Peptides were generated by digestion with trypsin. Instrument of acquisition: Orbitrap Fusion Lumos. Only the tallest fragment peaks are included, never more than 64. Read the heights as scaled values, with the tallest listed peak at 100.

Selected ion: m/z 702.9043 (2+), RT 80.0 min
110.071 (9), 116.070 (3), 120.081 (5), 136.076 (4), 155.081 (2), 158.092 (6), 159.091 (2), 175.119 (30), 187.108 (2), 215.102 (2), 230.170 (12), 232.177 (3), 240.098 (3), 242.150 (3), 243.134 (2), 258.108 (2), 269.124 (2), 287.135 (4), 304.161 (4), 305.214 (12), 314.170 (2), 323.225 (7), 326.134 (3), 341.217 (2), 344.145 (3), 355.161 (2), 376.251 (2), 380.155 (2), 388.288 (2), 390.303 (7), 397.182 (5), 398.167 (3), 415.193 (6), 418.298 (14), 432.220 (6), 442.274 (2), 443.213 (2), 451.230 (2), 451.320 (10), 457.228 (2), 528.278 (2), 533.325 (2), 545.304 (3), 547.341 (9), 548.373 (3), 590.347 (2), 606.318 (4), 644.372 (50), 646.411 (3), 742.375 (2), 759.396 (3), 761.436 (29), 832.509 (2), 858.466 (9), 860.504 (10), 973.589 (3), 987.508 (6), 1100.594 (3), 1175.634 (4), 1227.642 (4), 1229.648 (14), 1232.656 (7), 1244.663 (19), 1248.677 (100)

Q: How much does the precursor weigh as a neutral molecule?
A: Computed: 1403.794 Da. Method: (m/z − 1.00728) × 2.

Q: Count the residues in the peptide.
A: Its length is 9 residues.

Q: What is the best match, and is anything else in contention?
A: [TMTpro]-LEVDVIQER
Reliability: 0.99
Also possible: none

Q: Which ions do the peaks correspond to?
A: y1-NH3 (158.09); y1 (175.12); internal-VD-CO (187.11); internal-VD (215.10); internal-QE-H2O (240.10); internal-IQ (242.15); internal-QE (258.11); y2-NH3 (287.14); y2 (304.16); tag ion (305.21); internal-VDV (314.17); internal-EVD-H2O (326.13); internal-VIQ (341.22); internal-EVD (344.15); a1 (390.30); y3-NH3 (415.19); b1 (418.30); y3 (432.22); internal-EVDV (443.21); y4-NH3 (528.28); y4 (545.30); b2 (547.34); y5 (644.37); b3 (646.41); y6-NH3 (742.38); y6 (759.40); b4 (761.44); a5 (832.51); y7 (858.47); b5 (860.50); b6 (973.59); y8 (987.51)